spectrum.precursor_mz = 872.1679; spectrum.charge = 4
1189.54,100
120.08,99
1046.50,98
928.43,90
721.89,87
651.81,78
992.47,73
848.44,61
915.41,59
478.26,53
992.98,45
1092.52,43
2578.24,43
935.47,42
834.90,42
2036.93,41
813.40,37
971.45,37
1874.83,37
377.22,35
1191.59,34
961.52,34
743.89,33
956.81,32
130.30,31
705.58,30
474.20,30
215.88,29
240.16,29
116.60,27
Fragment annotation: 120.08 = imm(F); 377.22 = y3; 478.26 = y4; 651.81 = b11^2; 813.40 = b7; 928.43 = b8; 961.52 = y7; 1092.52 = y19^2; 1189.54 = b10
Best match: RLLEDGEDFNLGDALDSSNSM[Oxidation]QTIQK[GG]TTTR
Reliability: 60%
Other possibilities: another sequence or form (40%)

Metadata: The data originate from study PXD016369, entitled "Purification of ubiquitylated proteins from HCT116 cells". The biological material was derived from Homo sapiens. The peptides come from proteins digested with trypsin. The instrument in this experiment was Q Exactive.